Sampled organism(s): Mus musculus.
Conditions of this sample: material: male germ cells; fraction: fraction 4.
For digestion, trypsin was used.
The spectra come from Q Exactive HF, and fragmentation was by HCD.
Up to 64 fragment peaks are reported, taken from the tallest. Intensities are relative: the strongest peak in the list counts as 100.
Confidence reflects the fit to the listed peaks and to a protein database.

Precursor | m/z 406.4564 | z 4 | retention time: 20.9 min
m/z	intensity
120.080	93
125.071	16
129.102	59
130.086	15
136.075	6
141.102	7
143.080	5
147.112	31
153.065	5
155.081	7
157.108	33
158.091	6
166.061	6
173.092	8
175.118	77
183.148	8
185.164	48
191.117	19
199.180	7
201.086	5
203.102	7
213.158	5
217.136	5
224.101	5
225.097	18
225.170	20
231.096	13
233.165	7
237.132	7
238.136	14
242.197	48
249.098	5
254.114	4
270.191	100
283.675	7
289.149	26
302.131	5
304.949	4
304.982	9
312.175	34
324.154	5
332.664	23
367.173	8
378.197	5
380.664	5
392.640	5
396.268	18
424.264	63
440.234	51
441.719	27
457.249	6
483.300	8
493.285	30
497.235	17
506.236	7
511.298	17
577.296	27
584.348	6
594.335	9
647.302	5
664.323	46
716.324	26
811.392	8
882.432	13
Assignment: RIPGSTEAFSHQHR
Match confidence: high
Calculated mass: 1621.8073 Da; Precursor error: -6.7 ppm; Explained intensity: 69%; Bond coverage: 11 of 13; Source protein: Paired amphipathic helix protein Sin3a (Sin3a, Q60520); Species: Mus musculus; Neutral mass: 1621.796 Da
Assignments: 175.118 = y1, 312.175 = y2, 440.234 = y3, 577.296 = y4, 289.149 = y4++, 664.323 = y5, 332.664 = y5++, 811.392 = y6, 882.432 = y7, 441.719 = y7++, 506.236 = y8++, 270.191 = b2, 424.264 = b4, 511.298 = b5, 157.108 = y1-H2O, 158.091 = y1-NH3, 647.302 = y5-NH3, 324.154 = y5-NH3++, 497.235 = y8-H2O++, 493.285 = b5-H2O, 594.335 = b6-H2O, 242.197 = a2, 396.268 = a4, 483.300 = a5, 155.081 = int(PG), 173.092 = int(EA-CO), 201.086 = int(EA), 203.102 = int(TE-CO), 225.097 = int(SH), 231.096 = int(TE), 302.131 = int(TEA), 120.080 = immonium F